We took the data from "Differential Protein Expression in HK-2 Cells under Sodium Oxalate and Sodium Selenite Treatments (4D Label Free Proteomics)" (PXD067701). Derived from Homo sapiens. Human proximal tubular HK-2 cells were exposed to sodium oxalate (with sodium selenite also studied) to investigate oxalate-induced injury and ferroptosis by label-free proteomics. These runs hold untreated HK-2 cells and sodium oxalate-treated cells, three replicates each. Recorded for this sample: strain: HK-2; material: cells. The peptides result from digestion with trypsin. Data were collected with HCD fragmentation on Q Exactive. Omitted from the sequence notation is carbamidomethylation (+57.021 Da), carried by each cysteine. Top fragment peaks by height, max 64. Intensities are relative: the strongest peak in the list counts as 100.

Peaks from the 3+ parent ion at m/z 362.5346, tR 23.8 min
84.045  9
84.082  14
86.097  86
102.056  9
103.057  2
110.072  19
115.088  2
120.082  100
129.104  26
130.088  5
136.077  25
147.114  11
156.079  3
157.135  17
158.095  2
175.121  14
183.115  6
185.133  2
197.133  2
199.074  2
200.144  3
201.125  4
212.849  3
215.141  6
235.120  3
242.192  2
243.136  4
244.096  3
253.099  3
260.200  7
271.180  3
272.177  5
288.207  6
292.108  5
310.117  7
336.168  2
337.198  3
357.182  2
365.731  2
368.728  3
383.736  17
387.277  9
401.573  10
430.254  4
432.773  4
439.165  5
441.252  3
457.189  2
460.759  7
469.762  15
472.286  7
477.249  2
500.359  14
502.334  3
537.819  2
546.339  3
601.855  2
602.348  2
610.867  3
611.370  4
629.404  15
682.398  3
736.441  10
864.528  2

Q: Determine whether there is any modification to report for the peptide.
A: Negative.

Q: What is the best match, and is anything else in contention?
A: FGDHELVIR
Confidence in the match: 99%
Also possible: none close

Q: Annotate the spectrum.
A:
  84.05 imm. E-H2O
  86.10 imm. L/I
  102.06 imm. E
  110.07 imm. H
  120.08 imm. F
  158.10 y1-NH3
  175.12 y1
  215.14 internal-EL-CO
  243.14 internal-EL
  271.18 y2-NH3
  288.21 y2
  310.12 internal-GDH
  383.74 y6 2+
  387.28 y3
  439.17 internal-GDHE
  441.25 y7 2+
  457.19 b4
  460.76 y8-H2O 2+
  469.76 y8 2+
  500.36 y4
  629.40 y5